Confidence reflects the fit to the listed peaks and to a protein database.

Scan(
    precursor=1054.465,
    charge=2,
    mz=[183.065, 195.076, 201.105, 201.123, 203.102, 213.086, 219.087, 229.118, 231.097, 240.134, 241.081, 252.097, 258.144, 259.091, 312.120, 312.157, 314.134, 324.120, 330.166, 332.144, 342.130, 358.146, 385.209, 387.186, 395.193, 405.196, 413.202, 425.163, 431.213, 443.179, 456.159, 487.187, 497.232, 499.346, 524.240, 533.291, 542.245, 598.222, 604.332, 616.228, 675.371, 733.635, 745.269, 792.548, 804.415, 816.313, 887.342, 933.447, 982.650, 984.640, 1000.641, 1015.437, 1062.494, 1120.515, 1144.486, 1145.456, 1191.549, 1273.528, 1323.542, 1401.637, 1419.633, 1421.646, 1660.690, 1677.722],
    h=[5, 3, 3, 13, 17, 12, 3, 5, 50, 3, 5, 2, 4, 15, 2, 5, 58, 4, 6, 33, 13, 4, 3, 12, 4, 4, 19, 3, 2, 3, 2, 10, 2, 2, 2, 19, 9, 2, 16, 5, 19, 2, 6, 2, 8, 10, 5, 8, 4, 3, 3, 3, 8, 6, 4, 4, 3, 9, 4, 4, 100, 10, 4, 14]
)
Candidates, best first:
1. TETVEEPMEEEEAAKEEK (firm)
Mods: none
Molecular formula: C86H138N20O39S
Matched intensity: 78%
Backbone bonds with an ion: 12 of 17
Matched peaks: 405.20 y3 | 533.29 y4 | 604.33 y5 | 675.37 y6 | 804.42 y7 | 933.45 y8 | 1062.49 y9 | 1191.55 y10 | 1419.63 y12 | 1677.72 y14 | 231.10 b2 | 332.14 b3 | 431.21 b4 | 258.14 y2-H2O | 387.19 y3-H2O | 1401.64 y12-H2O | 1660.69 y14-NH3 | 213.09 b2-H2O | 314.13 b3-H2O | 413.20 b4-H2O | 542.25 b5-H2O | 203.10 a2 | 201.12 internal-TV | 229.12 internal-VE | 241.08 internal-EE-H2O | 259.09 internal-EE | 312.16 internal-ETV-H2O | 330.17 internal-ETV | 487.19 internal-EEPM | 616.23 internal-PMEEE | 745.27 internal-PMEEEE

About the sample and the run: Biological source: Homo sapiens. Experimental condition: strain: SupT1; material: Flag immunoprecipitate from cell lysate. Digested with trypsin. The mass spectrometer was Q Exactive. Fragment peaks have been charge-reduced to 1+ wherever their charge could be determined.